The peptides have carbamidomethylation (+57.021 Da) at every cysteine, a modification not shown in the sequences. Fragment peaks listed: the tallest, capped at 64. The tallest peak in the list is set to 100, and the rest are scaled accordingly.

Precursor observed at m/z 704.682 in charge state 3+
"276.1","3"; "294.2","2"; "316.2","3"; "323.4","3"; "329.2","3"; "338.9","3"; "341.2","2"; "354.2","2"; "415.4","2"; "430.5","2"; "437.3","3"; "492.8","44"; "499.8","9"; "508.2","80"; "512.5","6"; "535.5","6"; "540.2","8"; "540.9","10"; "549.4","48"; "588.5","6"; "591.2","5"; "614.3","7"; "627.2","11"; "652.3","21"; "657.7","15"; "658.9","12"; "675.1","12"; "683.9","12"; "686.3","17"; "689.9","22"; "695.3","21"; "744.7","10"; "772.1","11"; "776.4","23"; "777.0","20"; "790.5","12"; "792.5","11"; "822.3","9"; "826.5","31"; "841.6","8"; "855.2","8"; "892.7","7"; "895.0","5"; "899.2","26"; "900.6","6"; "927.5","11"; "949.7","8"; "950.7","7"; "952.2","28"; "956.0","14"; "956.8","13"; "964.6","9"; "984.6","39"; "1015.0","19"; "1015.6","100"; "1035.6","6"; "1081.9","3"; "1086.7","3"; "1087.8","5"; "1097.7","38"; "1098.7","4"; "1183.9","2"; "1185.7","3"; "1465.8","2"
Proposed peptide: HTNEGIFQGLPQNFNVMR[+10.0083]
P(correct): 99%
Modified residues: a heavy SILAC label on R18
Monoisotopic mass: 2111.0246 Da
Backbone bonds with an ion: 11 of 17
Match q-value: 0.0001
Species: Staphylococcus aureus
Stretches of unproven order: H1-I6, P11-Q12
What each peak is:
"276.1","3" = ?; "294.2","2" = ?; "316.2","3" = y2; "323.4","3" = ?; "329.2","3" = ?; "338.9","3" = y5++; "341.2","2" = ?; "354.2","2" = ?; "415.4","2" = y3; "430.5","2" = ?; "437.3","3" = ?; "492.8","44" = b9++; "499.8","9" = ?; "508.2","80" = y8++; "512.5","6" = ?; "535.5","6" = ?; "540.2","8" = ?; "540.9","10" = ?; "549.4","48" = b10++; "588.5","6" = ?; "591.2","5" = ?; "614.3","7" = ?; "627.2","11" = ?; "652.3","21" = b6; "657.7","15" = y11++; "658.9","12" = ?; "675.1","12" = ?; "683.9","12" = ?; "686.3","17" = ?; "689.9","22" = ?; "695.3","21" = ?; "744.7","10" = ?; "772.1","11" = ?; "776.4","23" = ?; "777.0","20" = ?; "790.5","12" = y6; "792.5","11" = b14++; "822.3","9" = ?; "826.5","31" = ?; "841.6","8" = ?; "855.2","8" = ?; "892.7","7" = ?; "895.0","5" = ?; "899.2","26" = b16++; "900.6","6" = y7-H2O; "927.5","11" = b8; "949.7","8" = ?; "950.7","7" = ?; "952.2","28" = ?; "956.0","14" = ?; "956.8","13" = ?; "964.6","9" = b17++; "984.6","39" = b9; "1015.0","19" = ?; "1015.6","100" = y8; "1035.6","6" = ?; "1081.9","3" = ?; "1086.7","3" = ?; "1087.8","5" = ?; "1097.7","38" = b10; "1098.7","4" = b10 isotope; "1183.9","2" = ?; "1185.7","3" = y10; "1465.8","2" = ?

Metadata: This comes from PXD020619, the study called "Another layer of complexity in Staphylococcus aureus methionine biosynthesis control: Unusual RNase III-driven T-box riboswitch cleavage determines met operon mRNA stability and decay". The specimen is from Staphylococcus aureus subsp. aureus str. Newman. The sample: strain: Newman; material: cells; medium: chemically defined medium without methionine; treatment: methionine addition after methionine deprivation; dose: 10 mM methionine. Digestion was done with trypsin. Low-resolution MS/MS; allow 0.5 m/z on fragment masses.